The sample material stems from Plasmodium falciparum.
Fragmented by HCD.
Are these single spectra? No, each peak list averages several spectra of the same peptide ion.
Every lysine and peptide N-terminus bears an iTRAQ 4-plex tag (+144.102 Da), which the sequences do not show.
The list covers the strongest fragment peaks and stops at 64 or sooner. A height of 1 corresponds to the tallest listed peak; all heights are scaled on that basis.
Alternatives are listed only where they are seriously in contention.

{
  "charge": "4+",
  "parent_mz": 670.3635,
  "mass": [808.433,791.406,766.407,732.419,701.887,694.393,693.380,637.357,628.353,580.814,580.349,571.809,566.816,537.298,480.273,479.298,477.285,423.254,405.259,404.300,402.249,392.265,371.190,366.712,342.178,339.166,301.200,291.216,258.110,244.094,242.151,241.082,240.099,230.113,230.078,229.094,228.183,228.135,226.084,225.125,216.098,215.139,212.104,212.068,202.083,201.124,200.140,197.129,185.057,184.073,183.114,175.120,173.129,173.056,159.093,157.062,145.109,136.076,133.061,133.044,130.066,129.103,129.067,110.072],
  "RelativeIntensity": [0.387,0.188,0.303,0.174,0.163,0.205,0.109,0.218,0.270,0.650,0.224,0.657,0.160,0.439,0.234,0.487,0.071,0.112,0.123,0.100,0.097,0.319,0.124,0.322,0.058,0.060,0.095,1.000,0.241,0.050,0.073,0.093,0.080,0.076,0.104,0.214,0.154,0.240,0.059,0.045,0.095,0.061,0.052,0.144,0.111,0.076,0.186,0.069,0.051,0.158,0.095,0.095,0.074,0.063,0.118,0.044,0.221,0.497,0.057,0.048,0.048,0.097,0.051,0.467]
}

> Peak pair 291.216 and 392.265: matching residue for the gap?
The separation is 101.049, consistent with threonine (T) at residue mass 101.048.

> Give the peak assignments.
y1 = 291.216, y2 = 392.265, y3 = 479.298, y4 = 580.349, y5 = 694.393, y6 = 808.433, b4 = 732.419, b4++ = 366.712, b5++ = 423.254, b6++ = 480.273, b7++ = 537.298, b8++ = 580.814, b9++ = 637.357, y6-NH3 = 791.406, b8-H2O++ = 571.809, b9-H2O++ = 628.353, internal-SI-CO = 173.129, internal-SI-H2O = 183.114, internal-NS-H2O = 184.073, internal-LN-CO = 200.140, internal-SI = 201.124, internal-NS = 202.083, internal-NT = 216.098, internal-LN = 228.135, internal-NN = 229.094, internal-QE-CO = 230.113, internal-QE-H2O = 240.099, internal-IQ = 242.151, internal-QE = 258.110, internal-LNN = 342.178, internal-IQE = 371.190, intact tag = 145.109

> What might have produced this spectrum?
KAEDLNNSIQELNINNTSTK (confident, 99%)

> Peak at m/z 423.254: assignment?
Peak m/z 423.254 -> b5++: the first 5 residues (KAEDL), charge 2+.

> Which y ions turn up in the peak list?
y1, y2, y3, y4, y5 and y6.

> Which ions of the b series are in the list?
b4, b5, b6, b7, b8 and b9.